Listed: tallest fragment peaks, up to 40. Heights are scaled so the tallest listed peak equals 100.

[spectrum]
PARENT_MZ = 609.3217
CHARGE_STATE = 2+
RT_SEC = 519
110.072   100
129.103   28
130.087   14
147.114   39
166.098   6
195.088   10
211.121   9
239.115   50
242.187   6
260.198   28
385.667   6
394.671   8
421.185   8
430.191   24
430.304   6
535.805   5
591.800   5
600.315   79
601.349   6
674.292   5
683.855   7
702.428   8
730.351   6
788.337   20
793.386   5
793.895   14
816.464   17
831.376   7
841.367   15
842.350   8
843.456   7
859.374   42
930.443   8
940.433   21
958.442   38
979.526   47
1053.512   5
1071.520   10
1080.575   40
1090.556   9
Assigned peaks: 147.114 (y1), 260.198 (y2), 430.304 (y4), 816.464 (y8), 979.526 (y9), 1080.575 (y10), 239.115 (b2), 674.292 (b6), 788.337 (b7), 394.671 (b7(2+)), 859.374 (b8), 430.191 (b8(2+)), 958.442 (b9), 1071.520 (b10), 129.103 (y1-H2O), 130.087 (y1-NH3), 242.187 (y2-H2O), 385.667 (b7-H2O(2+)), 841.367 (b8-H2O), 842.350 (b8-NH3), 421.185 (b8-H2O(2+)), 940.433 (b9-H2O), 1053.512 (b10-H2O), 211.121 (a2), 831.376 (a8), 930.443 (a9), 600.315 (prec-H2O(2+)), 110.072 (imm. H)
Leading candidate: HTYNTGNAVIK (0.99)
Mods: none
Elemental formula: C53H84N16O17
Monoisotopic mass: 1216.6200 Da
Cleavages seen: 8 of 10
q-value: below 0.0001
Organism: Acididesulfobacillus acetoxydans
Measured neutral mass: 1216.629 Da
Stretches of unproven order: N4-G6

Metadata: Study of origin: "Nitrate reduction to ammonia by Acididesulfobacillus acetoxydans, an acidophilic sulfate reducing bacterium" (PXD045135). The sample was obtained from Acididesulfobacillus acetoxydans. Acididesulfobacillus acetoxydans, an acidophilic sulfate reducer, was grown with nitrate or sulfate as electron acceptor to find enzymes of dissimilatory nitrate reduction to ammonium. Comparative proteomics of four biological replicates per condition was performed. Sample details: strain: DSM 29876; material: cells; medium: anoxic basal medium with glycerol and yeast extract; time: mid-exponential phase; treatment: sulfate as electron acceptor (20 mM sulfate). Enzymatic digestion was performed using trypsin. For these measurements the instrument was Orbitrap Exploris 480 and fragmentation was done by HCD.